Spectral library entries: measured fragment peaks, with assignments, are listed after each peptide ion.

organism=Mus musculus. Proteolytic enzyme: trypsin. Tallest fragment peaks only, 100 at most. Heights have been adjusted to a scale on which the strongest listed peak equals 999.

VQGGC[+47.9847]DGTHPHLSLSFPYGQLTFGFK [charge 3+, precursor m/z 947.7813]
[101.072] 36 "immonium Q"
[110.071] 152 "immonium H"
[117.103] 336
[120.081] 217 "immonium F"
[129.102] 88 "y1-H2O"
[130.087] 48 "y1-NH3"
[136.076] 81 "immonium Y"
[138.055] 60
[147.112] 109 "y1"
[175.118] 50
[183.113] 32 "LS-H2O internal"
[186.087] 36 "QG internal"
[194.081] 76
[200.140] 44 "a2"
[201.122] 42 "LS internal"
[204.086] 37
[211.108] 258 "b2-NH3"
[228.134] 421 "b2"
[233.128] 162 "PY-CO internal"
[235.118] 181 "HP internal"
[251.101] 35
[261.123] 78 "PY internal"
[270.145] 32
[285.156] 69 "b3"
[294.181] 58 "y2"
[296.135] 67 "GTH internal"
[302.119] 44
[342.177] 57 "b4"
[348.201] 35 "PHL internal"
[351.202] 167 "y3"
[354.166] 34
[385.219] 116
[430.145] 41
[446.203] 83 "PYGQ internal"
[498.274] 195 "y4"
[509.130] 46
[526.226] 39
[543.230] 43
[548.320] 37 "PHLSL internal"
[559.286] 45 "PYGQL internal"
[573.159] 32
[579.302] 274 "y10++"
[599.320] 247 "y5"
[608.199] 65 "b6"
[610.744] 34
[611.237] 34
[611.766] 32
[614.267] 63
[635.351] 41 "PHLSLS internal"
[642.328] 37
[642.756] 47
[643.333] 38
[652.835] 56 "y11++"
[658.192] 40
[660.268] 36 "b13-H2O++"
[669.277] 37 "b13++"
[676.196] 66
[702.814] 32
[710.799] 38
[712.411] 116 "y6"
[742.805] 43
[754.417] 39
[760.340] 45 "b15-H2O++"
[764.401] 48
[779.364] 32
[782.415] 59
[789.387] 54
[807.401] 36
[840.454] 56 "y7"
[843.450] 35
[885.313] 53 "b9-H2O"
[897.478] 344 "y8"
[903.323] 52 "b9"
[912.465] 45 "y16-H2O++"
[921.480] 43 "y16++"
[930.471] 65
[939.480] 73
[970.005] 113 "y17++"
[1029.523] 87 "y18-H2O++"
[1059.537] 36
[1060.547] 202 "y9"
[1061.536] 83
[1077.556] 40
[1092.410] 53
[1109.075] 35
[1117.573] 148 "y20++"
[1139.562] 32
[1140.564] 54 "y10-NH3"
[1157.598] 999 "y10"
[1175.083] 84 "y21++"
[1250.579] 33 "y22++"
[1251.098] 31
[1290.653] 39
[1292.529] 38
[1304.675] 170 "y11"
[1307.603] 75 "y24++"
[1391.701] 159 "y12"
[1504.781] 75 "y13"
[1591.807] 129 "y14"
[1938.994] 56 "y17"
Match confidence: fairly confident, 90%